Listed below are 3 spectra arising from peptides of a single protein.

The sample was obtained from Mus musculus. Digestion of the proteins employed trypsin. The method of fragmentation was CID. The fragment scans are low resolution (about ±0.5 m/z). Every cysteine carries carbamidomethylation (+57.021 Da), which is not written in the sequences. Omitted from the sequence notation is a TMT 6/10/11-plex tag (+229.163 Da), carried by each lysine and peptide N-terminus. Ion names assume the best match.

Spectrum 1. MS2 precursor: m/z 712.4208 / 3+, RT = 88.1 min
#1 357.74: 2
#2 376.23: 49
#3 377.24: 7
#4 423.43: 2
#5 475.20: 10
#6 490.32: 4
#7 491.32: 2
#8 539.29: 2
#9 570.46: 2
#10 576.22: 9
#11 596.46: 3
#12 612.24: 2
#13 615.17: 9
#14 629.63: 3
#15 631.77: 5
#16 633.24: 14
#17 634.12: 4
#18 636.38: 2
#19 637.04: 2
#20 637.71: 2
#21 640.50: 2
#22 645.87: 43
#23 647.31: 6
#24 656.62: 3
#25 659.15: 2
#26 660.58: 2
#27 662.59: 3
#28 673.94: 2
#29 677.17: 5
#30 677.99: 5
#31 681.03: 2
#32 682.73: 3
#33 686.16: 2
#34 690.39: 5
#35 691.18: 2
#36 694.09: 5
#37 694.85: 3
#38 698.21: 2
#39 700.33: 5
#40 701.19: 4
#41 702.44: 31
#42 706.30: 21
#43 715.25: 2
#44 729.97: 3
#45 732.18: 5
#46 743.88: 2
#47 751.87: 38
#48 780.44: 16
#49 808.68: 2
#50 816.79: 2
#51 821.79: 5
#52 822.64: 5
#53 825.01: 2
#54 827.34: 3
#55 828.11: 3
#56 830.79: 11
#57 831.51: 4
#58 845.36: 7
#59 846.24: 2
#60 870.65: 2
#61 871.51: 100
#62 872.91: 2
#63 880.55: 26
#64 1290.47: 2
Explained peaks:
871.51: b15-H2O 2+
376.23: y1
645.87: b10 2+
751.87: b12 2+
702.44: b11 2+
880.55: b15 2+
706.30: precursor-H2O 3+
780.44: b13 2+
633.24: y4
830.79: b14 2+
475.20: y2
576.22: y3
615.17: y4-H2O
377.24: y1 isotope
845.36: y6
821.79: b14-H2O 2+
634.12: y4 isotope
827.34: y6-H2O
539.29: b8 2+
1290.47: b10
846.24: y6 isotope
What it could be:
#1 LGSDVFTQNVIVGTVK: 0.99

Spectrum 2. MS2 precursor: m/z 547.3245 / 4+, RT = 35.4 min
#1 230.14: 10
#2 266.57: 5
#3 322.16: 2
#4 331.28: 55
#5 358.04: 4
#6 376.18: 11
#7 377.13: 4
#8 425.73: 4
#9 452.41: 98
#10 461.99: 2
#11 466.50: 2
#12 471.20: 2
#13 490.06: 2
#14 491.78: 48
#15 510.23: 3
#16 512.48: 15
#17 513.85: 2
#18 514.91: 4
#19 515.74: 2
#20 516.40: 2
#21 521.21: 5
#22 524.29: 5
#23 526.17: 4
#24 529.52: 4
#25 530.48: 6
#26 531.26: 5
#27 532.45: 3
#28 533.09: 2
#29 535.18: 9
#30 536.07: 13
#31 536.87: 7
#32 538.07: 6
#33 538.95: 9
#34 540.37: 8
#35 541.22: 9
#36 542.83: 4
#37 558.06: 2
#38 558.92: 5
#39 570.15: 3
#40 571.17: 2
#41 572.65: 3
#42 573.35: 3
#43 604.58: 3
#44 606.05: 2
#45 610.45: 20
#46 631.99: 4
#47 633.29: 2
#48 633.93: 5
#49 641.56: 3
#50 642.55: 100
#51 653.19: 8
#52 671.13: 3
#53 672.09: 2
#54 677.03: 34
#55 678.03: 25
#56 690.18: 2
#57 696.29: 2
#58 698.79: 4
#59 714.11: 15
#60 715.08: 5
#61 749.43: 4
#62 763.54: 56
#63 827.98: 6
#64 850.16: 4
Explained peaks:
642.55: b7 2+
452.41: y5 2+
763.54: b9 2+
331.28: y3 2+
491.78: y8 3+
610.45: y11 3+
376.18: y1
471.20: b2
What it could be:
#1 QLQDKPDLEERK: 0.99

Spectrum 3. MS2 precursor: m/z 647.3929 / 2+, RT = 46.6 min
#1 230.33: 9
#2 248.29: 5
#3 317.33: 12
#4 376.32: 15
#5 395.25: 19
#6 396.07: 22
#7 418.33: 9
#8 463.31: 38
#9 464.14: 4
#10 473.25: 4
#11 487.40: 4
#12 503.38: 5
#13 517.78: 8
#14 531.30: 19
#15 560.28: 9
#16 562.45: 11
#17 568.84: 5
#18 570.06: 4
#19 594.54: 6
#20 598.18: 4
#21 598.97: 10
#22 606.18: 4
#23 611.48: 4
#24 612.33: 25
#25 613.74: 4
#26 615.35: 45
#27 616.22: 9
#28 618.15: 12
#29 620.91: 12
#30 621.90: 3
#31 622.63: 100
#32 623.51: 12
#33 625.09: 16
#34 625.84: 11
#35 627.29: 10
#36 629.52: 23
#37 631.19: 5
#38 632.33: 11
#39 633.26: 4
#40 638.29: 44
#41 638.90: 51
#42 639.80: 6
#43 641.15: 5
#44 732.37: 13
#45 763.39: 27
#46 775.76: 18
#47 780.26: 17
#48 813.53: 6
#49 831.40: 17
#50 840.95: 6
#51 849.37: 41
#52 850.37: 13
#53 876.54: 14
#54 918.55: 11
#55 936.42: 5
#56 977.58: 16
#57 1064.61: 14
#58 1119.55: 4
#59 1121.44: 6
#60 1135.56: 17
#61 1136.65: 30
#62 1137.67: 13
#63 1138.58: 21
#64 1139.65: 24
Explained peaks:
638.29: precursor-H2O 2+
463.31: y2
763.39: y5
531.30: b3
831.40: b6
977.58: y7
376.32: y1
876.54: y6
732.37: b5
317.33: b1
632.33: y4-NH3
918.55: b7
562.45: y3
627.29: b4-H2O
418.33: b2
813.53: b6-H2O
503.38: a3
633.26: y4-NH3 isotope
464.14: y2 isotope
What it could be:
#1 STLNSVSK: 0.99

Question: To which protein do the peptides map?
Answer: Calcium-independent phospholipase A2-gamma (Pnpla8, Q8K1N1).

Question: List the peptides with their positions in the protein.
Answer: STLNSVSK (104-111), QLQDKPDLEERK (227-238), LGSDVFTQNVIVGTVK (503-518).

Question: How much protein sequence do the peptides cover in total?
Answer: Coverage by residue: 36 of 776 (5%).